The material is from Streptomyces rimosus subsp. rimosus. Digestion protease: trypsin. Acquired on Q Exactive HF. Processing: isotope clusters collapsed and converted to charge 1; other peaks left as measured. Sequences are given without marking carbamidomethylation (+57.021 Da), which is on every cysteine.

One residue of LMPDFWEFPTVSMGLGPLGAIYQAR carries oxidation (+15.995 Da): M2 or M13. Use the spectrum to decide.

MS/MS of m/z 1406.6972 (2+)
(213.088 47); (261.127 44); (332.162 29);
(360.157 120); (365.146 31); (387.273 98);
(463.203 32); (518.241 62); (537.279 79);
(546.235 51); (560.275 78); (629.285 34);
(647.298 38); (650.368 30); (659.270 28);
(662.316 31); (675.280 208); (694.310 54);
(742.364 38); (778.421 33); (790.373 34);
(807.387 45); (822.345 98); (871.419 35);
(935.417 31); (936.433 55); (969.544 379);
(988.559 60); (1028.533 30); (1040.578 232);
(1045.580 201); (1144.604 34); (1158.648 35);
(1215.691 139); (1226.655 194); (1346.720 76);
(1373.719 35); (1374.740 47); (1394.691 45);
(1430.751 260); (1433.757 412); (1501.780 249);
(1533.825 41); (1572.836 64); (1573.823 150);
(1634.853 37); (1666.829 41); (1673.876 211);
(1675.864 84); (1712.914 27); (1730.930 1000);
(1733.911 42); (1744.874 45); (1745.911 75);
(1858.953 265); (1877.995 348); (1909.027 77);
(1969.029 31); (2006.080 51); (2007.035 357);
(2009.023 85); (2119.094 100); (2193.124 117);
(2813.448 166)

Ion evidence (y14 at 1433.757, y17 at 1730.930 and y19 at 2007.035) fits M2, not M13. The site is M2, that is, LM[Oxidation]PDFWEFPTVSMGLGPLGAIYQAR.

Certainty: 99%
Ion assignments:
- 213.088: int. PD
- 261.127: b2
- 360.157: int. PDF
- 537.279: y4
- 546.235: int. PDFW
- 650.368: y5
- 675.280: int. PDFWE
- 778.421: y7
- 822.345: int. PDFWEF
- 988.559: y9
- 1045.580: y10
- 1215.691: y12
- 1346.720: y13
- 1433.757: y14
- 1712.914: y17-H2O
- 1730.930: y17
- 1877.995: y18
- 2007.035: y19
- 2193.124: y20